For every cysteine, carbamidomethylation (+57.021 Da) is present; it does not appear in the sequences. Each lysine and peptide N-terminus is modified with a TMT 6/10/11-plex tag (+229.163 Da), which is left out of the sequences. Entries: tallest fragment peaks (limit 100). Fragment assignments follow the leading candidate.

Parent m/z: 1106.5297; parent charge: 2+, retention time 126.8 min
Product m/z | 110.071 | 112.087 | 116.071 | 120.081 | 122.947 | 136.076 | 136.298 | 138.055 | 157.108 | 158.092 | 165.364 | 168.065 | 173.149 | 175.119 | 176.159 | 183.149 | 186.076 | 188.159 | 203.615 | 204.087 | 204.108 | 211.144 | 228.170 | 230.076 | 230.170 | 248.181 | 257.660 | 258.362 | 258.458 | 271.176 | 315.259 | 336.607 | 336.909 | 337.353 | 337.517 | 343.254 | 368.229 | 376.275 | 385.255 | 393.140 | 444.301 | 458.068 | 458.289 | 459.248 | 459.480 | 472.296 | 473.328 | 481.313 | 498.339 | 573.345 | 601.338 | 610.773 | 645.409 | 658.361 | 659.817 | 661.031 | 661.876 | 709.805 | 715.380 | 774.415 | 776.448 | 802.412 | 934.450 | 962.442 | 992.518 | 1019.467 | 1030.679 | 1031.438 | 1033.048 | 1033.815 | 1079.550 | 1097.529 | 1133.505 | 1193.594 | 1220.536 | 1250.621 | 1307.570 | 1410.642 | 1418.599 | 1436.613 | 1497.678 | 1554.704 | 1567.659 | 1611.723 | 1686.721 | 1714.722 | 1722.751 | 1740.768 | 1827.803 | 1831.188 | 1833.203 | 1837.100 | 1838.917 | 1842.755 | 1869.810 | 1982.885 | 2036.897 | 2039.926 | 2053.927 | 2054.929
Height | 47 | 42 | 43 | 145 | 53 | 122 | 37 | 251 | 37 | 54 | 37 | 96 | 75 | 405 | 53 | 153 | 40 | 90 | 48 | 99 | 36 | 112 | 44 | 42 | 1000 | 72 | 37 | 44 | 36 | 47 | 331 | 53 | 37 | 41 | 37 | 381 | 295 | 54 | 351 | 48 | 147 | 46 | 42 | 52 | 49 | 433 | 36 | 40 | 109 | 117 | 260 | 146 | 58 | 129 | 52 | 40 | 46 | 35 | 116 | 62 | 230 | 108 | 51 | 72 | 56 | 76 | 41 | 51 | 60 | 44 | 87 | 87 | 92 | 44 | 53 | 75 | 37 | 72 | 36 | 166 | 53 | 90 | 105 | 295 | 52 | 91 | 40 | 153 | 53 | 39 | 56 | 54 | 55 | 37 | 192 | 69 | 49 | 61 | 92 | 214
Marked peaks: 175.119 y1; 385.255 y3; 498.339 y4; 645.409 y5; 776.448 y6; 992.518 y8; 1079.550 y9; 1193.594 y10; 1250.621 y11; 1410.642 y12; 1497.678 y13; 1554.704 y14; 1611.723 y15; 1740.768 y16; 1869.810 y17; 343.254 b1; 472.296 b2; 601.338 b3; 658.361 b4; 715.380 b5; 802.412 b6; 962.442 b7; 1019.467 b8; 1133.505 b9; 1220.536 b10; 1307.570 b11; 1436.613 b12; 1567.659 b13; 1714.722 b14; 1827.803 b15; 157.108 y1-18; 158.092 y1-17; 271.176 y2-17; 368.229 y3-17; 481.313 y4-17; 1722.751 y16-18; 1418.599 b12-18; 315.259 a1; 444.301 a2; 573.345 a3; 774.415 a6; 934.450 a7; 1686.721 a14; 1097.529 precursor-18^2+; 183.149 int. LP-28; 211.144 int. LP; 112.087 Imm-R-17; 120.081 Imm-F; 230.170 tag ion
Assignment: LEEGGSCGNSSEMFLPLR
Conf.: 0.99
Molecular formula: C90[13C]4H151N24[15N]O32S2; Explained intensity: 70%; Bonds covered: 16 of 17; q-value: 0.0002; Taxon: Mus musculus

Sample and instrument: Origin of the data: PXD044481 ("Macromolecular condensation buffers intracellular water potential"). The sample comes from Mus musculus. Experimental condition: material: primary lung fibroblasts; tmt channels: control, hypoosmotic, hyperosmotic, low temperature, high temperature (duplicates) mixed in one run. Digestion enzyme: trypsin. The instrument in this experiment was Q Exactive; ions were fragmented by HCD.